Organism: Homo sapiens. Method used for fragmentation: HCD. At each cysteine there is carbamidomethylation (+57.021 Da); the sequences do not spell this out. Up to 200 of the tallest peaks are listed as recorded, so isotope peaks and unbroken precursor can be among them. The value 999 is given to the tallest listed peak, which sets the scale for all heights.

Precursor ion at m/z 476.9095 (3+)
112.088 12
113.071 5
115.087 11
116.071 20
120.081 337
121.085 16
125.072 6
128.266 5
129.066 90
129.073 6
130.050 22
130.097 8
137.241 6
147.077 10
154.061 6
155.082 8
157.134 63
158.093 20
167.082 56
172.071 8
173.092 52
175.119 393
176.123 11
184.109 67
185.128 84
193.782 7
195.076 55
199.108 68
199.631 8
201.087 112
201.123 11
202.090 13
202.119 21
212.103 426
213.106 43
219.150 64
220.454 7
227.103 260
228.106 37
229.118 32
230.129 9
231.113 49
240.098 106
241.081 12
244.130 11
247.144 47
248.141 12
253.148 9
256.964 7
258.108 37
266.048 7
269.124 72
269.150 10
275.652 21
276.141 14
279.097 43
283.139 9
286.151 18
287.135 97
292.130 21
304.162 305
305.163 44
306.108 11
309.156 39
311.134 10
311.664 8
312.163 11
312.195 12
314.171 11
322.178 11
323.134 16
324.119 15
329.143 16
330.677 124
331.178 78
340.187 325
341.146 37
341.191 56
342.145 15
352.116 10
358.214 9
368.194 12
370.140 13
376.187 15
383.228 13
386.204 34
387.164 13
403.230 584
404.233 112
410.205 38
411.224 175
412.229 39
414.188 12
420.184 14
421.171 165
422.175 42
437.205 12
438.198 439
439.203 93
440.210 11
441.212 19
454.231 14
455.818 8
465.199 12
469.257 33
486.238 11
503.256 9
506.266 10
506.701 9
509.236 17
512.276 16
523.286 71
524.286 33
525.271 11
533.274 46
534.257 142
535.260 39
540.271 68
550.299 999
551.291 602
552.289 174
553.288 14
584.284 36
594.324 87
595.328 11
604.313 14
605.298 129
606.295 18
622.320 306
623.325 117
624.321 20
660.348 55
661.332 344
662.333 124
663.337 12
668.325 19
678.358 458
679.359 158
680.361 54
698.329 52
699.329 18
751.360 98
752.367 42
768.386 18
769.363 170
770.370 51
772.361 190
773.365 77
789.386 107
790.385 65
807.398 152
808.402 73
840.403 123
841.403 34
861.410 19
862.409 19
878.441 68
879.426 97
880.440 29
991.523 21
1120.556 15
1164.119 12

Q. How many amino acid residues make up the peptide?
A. Residues: 12.

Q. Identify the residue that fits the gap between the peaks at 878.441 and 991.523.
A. The distance between the peaks is 113.082, which fits the residue mass of leucine or isoleucine (L/I), 113.084.

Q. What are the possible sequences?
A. PNPELAEQFVER
Est. probability: 99%

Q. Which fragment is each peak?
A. 175.119 [y(1)]; 304.162 [y(2)]; 403.230 [y(3)]; 202.119 [y(3)++]; 550.299 [y(4)]; 275.652 [y(4)++]; 678.358 [y(5)]; 807.398 [y(6)]; 878.441 [y(7)]; 991.523 [y(8)]; 1120.556 [y(9)]; 212.103 [b(2)]; 309.156 [b(3)]; 438.198 [b(4)]; 622.320 [b(6)]; 751.360 [b(7)]; 879.426 [b(8)]; 158.093 [y(1)-NH3]; 286.151 [y(2)-H2O]; 287.135 [y(2)-NH3]; 386.204 [y(3)-NH3]; 660.348 [y(5)-H2O]; 661.332 [y(5)-NH3]; 330.677 [y(5)-H2O++]; 789.386 [y(6)-H2O]; 195.076 [b(2)-NH3]; 292.130 [b(3)-NH3]; 420.184 [b(4)-H2O]; 421.171 [b(4)-NH3]; 533.274 [b(5)-H2O]; 534.257 [b(5)-NH3]; 604.313 [b(6)-H2O]; 605.298 [b(6)-NH3]; 861.410 [b(8)-H2O]; 184.109 [a(2)]; 410.205 [a(4)]; 594.324 [a(6)]; 157.134 [int. LA-CO]; 173.092 [int. AE-CO]; 185.128 [int. LA]; 199.108 [int. PE-CO]; 201.087 [int. AE]; 201.123 [int. VE-CO]; 219.150 [int. FV-CO]; 227.103 [int. PE]; 229.118 [int. VE]; 240.098 [int. EQ-H2O]; 247.144 [int. FV]; 258.108 [int. EQ]; 311.134 [int. AEQ-H2O]; 314.171 [int. ELA]; 322.178 [int. PEL-H2O]; 323.134 [int. NPE-H2O]; 329.143 [int. AEQ]; 340.187 [int. PEL]; 341.146 [int. NPE]; 376.187 [int. FVE]; 411.224 [int. PELA]; 454.231 [int. NPEL]; 540.271 [int. PELAE]; 668.325 [int. PELAEQ]; 112.088 [imm(R-NH3)]; 120.081 [imm(F)]; 121.085 [imm(F) isotope]; 176.123 [y(1) isotope]; 202.090 [int. AE isotope]; 213.106 [b(2) isotope]; 228.106 [int. PE isotope]; 305.163 [y(2) isotope]; 331.178 [y(5)-H2O++ isotope]; 341.191 [int. PEL isotope]; 404.233 [y(3) isotope]; 412.229 [int. PELA isotope]; 422.175 [b(4)-NH3 isotope]; 439.203 [b(4) isotope]; 440.210 [b(4) 2nd isotope]; 535.260 [b(5)-NH3 isotope]; 595.328 [a(6) isotope]; 623.325 [b(6) isotope]; 662.333 [y(5)-NH3 isotope]; 663.337 [y(5)-NH3 2nd isotope]; 679.359 [y(5) isotope]; 680.361 [y(5) 2nd isotope]; 752.367 [b(7) isotope]; 790.385 [y(6)-H2O isotope]; 808.402 [y(6) isotope]; 862.409 [b(8)-H2O isotope]

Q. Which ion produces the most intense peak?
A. The peak at m/z 550.299 is y(4): the last 4 residues (FVER), charge 1+.

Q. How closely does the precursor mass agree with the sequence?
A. Using the theoretical m/z of 476.9088, one obtains an error of +1.5 ppm.

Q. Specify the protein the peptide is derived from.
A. Dynein axonemal intermediate chain 2 (DNAI2, Q9GZS0), residues 33 to 44.